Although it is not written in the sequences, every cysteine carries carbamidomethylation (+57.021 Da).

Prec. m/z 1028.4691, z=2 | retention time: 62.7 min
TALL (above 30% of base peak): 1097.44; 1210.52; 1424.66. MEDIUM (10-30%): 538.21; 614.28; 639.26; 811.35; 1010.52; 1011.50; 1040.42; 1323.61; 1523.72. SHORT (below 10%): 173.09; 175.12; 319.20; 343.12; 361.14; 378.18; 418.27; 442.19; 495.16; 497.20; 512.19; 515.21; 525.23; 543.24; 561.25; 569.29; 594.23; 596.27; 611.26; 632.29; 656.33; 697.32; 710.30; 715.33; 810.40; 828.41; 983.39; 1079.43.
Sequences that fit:
* ATSN[Deamidated]GTVTIIGGGDTATCCAK (0.95)
PTMs: deamidation on N4
Chemical formula: C81H138N24O34S2
Calculated mass: 2054.9249 Da
Matched intensity: 72%
Order taken from the database: A1-T2, S3-T6, G13-D14, C19-K21
Assignments: 378.18 = y3 | 538.21 = y4 | 639.26 = y5 | 710.30 = y6 | 811.35 = y7 | 983.39 = y9 | 1040.42 = y10 | 1097.44 = y11 | 1210.52 = y12 | 1323.61 = y13 | 1424.66 = y14 | 1523.72 = y15 | 173.09 = b2 | 632.29 = b7 | 512.19 = y10-NH3^2+ | 1079.43 = y11-H2O | 515.21 = b6-H2O | 614.28 = b7-H2O | 715.33 = b8-H2O | 828.41 = b9-H2O | 361.14 = int(TSN[Deamidated]G)

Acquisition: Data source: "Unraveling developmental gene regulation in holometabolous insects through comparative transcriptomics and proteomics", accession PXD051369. The sample was obtained from Bombyx mori. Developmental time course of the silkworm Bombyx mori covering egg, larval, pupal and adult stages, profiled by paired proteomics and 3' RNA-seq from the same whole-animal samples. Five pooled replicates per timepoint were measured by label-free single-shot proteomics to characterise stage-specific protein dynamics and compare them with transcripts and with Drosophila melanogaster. The sample: material: whole animal; time: pupa, day 3 post-pupation; stage: pupa. The proteins underwent trypsin digestion. Measured on Orbitrap Exploris 480 (HCD).